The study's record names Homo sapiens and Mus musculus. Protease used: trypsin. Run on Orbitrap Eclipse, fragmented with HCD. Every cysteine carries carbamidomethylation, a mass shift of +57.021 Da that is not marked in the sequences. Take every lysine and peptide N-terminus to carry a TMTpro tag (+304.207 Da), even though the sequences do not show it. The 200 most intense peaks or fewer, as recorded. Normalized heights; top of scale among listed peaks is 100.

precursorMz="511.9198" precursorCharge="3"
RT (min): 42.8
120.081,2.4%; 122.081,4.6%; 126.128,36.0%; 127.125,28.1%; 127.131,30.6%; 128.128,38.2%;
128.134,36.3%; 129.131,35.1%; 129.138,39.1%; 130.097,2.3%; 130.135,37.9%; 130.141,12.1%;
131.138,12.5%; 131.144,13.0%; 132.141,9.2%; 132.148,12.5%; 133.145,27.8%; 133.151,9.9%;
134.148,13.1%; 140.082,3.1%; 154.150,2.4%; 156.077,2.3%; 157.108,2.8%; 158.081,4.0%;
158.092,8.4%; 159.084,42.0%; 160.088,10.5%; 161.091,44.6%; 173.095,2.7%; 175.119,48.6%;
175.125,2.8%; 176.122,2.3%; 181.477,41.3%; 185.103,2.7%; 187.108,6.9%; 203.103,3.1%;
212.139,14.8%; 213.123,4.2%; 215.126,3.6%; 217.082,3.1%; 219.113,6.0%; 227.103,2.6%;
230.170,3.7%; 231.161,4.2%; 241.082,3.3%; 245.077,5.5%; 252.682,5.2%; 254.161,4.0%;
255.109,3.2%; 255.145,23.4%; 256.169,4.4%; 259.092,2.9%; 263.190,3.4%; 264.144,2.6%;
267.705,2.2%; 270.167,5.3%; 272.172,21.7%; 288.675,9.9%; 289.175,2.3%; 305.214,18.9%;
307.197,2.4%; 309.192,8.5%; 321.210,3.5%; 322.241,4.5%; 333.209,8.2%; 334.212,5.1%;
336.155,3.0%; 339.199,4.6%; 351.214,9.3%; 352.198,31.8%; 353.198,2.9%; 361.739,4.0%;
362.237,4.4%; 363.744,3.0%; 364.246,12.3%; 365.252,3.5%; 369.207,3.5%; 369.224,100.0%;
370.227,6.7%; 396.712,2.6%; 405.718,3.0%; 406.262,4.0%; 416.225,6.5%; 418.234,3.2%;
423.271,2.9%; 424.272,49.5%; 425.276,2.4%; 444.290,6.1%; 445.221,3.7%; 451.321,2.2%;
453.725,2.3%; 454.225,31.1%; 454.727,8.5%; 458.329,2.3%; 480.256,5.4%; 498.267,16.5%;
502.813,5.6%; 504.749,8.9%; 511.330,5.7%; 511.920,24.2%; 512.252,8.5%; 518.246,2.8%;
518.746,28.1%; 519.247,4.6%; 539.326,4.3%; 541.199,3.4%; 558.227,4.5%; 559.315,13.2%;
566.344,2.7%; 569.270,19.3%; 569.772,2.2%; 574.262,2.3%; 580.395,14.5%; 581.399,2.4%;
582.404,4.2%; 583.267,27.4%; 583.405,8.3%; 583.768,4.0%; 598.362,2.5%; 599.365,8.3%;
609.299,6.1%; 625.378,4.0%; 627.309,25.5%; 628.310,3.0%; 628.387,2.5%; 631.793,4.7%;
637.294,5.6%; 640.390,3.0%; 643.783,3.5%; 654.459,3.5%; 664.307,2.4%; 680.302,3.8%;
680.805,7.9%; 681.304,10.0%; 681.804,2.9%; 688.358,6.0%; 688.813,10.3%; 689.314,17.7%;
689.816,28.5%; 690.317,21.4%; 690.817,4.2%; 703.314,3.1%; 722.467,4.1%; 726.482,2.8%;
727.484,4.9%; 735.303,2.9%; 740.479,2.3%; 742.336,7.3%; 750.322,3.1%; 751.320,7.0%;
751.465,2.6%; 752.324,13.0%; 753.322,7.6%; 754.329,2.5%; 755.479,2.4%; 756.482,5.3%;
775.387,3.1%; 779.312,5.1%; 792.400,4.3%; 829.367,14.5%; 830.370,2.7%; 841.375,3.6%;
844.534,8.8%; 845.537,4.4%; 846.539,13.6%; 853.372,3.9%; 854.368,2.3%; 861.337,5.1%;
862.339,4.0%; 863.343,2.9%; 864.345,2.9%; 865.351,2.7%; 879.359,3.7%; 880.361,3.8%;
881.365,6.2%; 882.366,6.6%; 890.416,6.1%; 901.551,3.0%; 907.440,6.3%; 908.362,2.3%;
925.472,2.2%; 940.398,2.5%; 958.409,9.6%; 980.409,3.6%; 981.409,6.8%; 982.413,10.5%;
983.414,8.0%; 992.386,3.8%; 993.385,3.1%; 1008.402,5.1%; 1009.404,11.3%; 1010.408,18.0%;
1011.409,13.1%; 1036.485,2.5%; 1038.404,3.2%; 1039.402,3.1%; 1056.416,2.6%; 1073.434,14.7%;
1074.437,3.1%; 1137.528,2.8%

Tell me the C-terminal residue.
Arginine [R].

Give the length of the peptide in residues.
The peptide has 10 residues.

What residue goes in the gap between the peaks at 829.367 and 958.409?
The spacing comes out at 129.042. That corresponds to glutamate (E), residue mass 129.043.

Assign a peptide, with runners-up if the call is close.
RDESDEEPPR
Reliability: firm
Next best: nothing close

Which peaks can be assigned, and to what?
* 126.128 = reporter ion
* 127.125 = reporter ion
* 127.131 = reporter ion
* 128.128 = reporter ion
* 128.134 = reporter ion
* 129.131 = reporter ion
* 129.138 = reporter ion
* 130.135 = reporter ion
* 130.141 = reporter ion
* 131.138 = reporter ion
* 131.144 = reporter ion
* 132.141 = reporter ion
* 132.148 = reporter ion
* 133.145 = reporter ion
* 133.151 = reporter ion
* 134.148 = reporter ion
* 157.108 = y1-H2O
* 158.092 = y1-NH3
* 175.119 = y1
* 176.122 = y1+i
* 217.082 = int ES
* 227.103 = int EP
* 231.161 = b1(2+)
* 241.082 = int EE-H2O
* 245.077 = int DE
* 254.161 = y2-H2O
* 255.145 = y2-NH3
* 259.092 = int EE
* 272.172 = y2
* 288.675 = b2(2+)
* 289.175 = b2(2+)+i
* 305.214 = tag ion
* 351.214 = y3-H2O
* 352.198 = y3-NH3
* 353.198 = y3-NH3+i
* 369.224 = y3
* 370.227 = y3+i
* 396.712 = b4(2+)
* 445.221 = b5-H2O(2+)
* 454.225 = b5(2+)
* 454.727 = b5(2+)+i
* 480.256 = y4-H2O
* 498.267 = y4
* 511.920 = p(3+)
* 512.252 = p(3+)+i
* 518.746 = b6(2+)
* 519.247 = b6(2+)+i
* 559.315 = b2-NH3
* 574.262 = b7-H2O(2+)
* 583.267 = b7(2+)
* 583.768 = b7(2+)+i
* 609.299 = y5-H2O
* 627.309 = y5
* 628.310 = y5+i
* 631.793 = b8(2+)
* 688.358 = b3-NH3
* 742.336 = y6
* 775.387 = b4-NH3
* 829.367 = y7
* 830.370 = y7+i
* 890.416 = b5-NH3
* 907.440 = b5
* 940.398 = y8-H2O
* 958.409 = y8
* 1036.485 = b6
* 1056.416 = y9-NH3
* 1073.434 = y9
* 1074.437 = y9+i

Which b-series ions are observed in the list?
b1, b2, b4, b5, b6, b7 and b8.